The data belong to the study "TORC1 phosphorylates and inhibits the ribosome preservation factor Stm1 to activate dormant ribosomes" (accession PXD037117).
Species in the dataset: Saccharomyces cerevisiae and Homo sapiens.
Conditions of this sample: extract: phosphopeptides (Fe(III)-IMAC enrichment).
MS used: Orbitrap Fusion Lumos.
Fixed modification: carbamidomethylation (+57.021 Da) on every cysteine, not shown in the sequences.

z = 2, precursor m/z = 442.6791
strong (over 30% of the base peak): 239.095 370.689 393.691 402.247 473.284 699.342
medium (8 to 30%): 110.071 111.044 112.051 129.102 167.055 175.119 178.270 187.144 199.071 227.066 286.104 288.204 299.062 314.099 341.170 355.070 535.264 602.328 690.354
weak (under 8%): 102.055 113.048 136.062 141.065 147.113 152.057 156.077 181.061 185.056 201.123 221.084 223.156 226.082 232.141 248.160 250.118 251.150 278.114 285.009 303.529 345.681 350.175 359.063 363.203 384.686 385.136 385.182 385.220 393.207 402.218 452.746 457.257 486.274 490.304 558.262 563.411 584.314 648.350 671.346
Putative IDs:
1) S[Phospho]DEIGQR 99%
Mods: phosphorylation on S1
Formula: C31H54N11O17P
Calculated monoisotopic mass: 883.3437 Da
Precursor mass error: -0.0 ppm
Share of listed intensity explained: 26%
Bonds covered: 3 of 6
Annotation: y1 = 175.119, y4 = 473.284, y5 = 602.328, y5-H2O = 584.314, y6-H2O = 699.342, y6-H2O(2+) = 350.175, b2-H3PO4 = 185.056, b3-H3PO4 = 314.099, parent-H3PO4(2+) = 393.691, imm E = 102.055